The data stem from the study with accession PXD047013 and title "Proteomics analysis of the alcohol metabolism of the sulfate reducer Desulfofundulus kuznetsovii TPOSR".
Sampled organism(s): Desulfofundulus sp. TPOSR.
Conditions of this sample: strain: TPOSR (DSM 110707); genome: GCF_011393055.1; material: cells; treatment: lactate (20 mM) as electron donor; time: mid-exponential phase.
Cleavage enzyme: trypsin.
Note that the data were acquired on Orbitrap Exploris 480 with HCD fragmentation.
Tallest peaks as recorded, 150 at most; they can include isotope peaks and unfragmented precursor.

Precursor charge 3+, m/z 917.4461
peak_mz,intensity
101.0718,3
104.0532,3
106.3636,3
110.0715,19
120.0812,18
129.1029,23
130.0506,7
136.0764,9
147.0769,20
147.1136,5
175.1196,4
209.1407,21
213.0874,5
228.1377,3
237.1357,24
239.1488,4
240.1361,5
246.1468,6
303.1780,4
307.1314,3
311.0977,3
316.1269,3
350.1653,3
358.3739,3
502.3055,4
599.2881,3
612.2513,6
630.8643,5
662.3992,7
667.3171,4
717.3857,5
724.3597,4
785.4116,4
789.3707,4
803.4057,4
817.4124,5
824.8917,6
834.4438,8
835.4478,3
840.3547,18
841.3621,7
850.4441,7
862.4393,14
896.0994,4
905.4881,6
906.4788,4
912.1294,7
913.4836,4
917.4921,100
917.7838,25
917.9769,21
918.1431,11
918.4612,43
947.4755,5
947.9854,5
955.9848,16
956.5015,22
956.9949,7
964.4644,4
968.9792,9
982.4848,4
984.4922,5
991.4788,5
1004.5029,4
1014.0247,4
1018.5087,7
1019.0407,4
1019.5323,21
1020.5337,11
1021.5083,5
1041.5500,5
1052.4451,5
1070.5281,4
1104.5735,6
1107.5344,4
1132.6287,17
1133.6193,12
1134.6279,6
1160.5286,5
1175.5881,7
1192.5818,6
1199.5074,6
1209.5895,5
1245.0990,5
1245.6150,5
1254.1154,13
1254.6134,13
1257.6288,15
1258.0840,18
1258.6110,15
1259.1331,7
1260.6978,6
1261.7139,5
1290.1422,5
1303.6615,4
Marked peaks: 175.1196 = y1 +R | 303.1780 = y3 +AG | 662.3992 = y6 +FIV | 834.4438 = y8 +GD | 905.4881 = y9 +A | 1019.5323 = y10 +N | 1132.6287 = y11 +I | 1260.6978 = y12 +K | 630.8643 = y12++ | 955.9848 = y17++ | 1257.6288 = y22++ | 237.1357 = b2 +HV | 612.2513 = b5 +MED | 840.3547 = b7 +LD | 1052.4451 = b9 +PD | 1199.5074 = b10 +F | 817.4124 = y8-NH3 | 947.4755 = y17-NH3++ | 1004.5029 = y18-H2O++ | 350.1653 = b3-H2O | 209.1407 = a2 | 101.0718 = immonium Q | 104.0532 = immonium M | 110.0715 = immonium H | 120.0812 = immonium F | 136.0764 = immonium Y | 835.4478 = y8 isotope | 841.3621 = b7 isotope | 947.9854 = y17-NH3++ isotope | 1020.5337 = y10 isotope
Best match: HVMEDLDPDFYQKINAGDFIVAGR (confidence 0.99)
Modified residues: none
Chemical formula: C123H184N32O38S
Intensity explained: 33%
Protein: 3-isopropylmalate dehydratase small subunit (leuD, A0A1M6IT39)
Position in protein: 37-60
Residues the ladder does not order: H1-V2, M3-D5, L6-D7, P8-D9, Y11-Q12, G17-D18, F19-V21, A22-G23